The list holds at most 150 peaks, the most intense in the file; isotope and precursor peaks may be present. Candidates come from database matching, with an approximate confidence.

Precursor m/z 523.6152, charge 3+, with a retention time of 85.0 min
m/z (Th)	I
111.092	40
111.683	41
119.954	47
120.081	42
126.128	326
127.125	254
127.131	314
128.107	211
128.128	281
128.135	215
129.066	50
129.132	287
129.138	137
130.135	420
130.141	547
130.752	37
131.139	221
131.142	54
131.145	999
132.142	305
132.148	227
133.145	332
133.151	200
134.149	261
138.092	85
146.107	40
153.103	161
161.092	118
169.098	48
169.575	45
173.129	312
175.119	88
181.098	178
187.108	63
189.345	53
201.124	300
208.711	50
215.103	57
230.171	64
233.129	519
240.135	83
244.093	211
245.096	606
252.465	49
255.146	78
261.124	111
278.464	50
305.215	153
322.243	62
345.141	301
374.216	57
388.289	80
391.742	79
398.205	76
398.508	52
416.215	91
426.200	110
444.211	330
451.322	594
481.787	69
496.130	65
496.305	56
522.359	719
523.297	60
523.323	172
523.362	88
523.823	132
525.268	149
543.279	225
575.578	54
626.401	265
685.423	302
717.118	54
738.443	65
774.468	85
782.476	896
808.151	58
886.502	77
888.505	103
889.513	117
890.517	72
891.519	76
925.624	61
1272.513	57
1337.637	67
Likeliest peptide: VTGADVPM[Oxidation]PYAK[TMTpro] (98%)
Molecular formula: C64[13C]7H114N14[15N]2O21S
Theoretical neutral mass: 1567.8241 Da
Precursor mass error: -0.2 ppm
Matched intensity: 71%
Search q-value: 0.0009
Protein match: Pyruvate dehydrogenase E1 component subunit beta, mitochondrial (Pdhb, Q9D051)
Protein positions: 325-336
Neutral mass: 1567.824 Da
Labelled peaks:
- y1, 451.322
- y3, 685.423
- y4, 782.476
- y4(2+), 391.742
- b2, 201.124
- b5, 444.211
- b6, 543.279
- b3-18, 240.135
- b5-18, 426.200
- b6-18, 525.268
- a2, 173.129
- a5, 416.215
- int. GA, 129.066
- int. DV-28, 187.108
- int. DV, 215.103
- int. PY-28, 233.129
- int. GAD, 244.093
- int. PM[Oxidation], 245.096
- int. PY, 261.124
- int. TGAD, 345.141
- whole tag, 305.215
- reporter ion, 126.128
- reporter ion, 127.125
- reporter ion, 127.131
- reporter ion, 128.128
- reporter ion, 128.135
- reporter ion, 129.132
- reporter ion, 129.138
- reporter ion, 130.135
- reporter ion, 130.141
- reporter ion, 131.139
- reporter ion, 131.142
- reporter ion, 131.145
- reporter ion, 132.142
- reporter ion, 132.148
- reporter ion, 133.145
- reporter ion, 133.151
- reporter ion, 134.149

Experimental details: Sample species: Mus musculus. Sample details: strain: Ts65Dn x B6C3F1 offspring; material: cerebral cortex synaptic fraction; extract: Triton-insoluble synaptic fraction. Proteolysis: trypsin. The spectra were recorded on Orbitrap Fusion.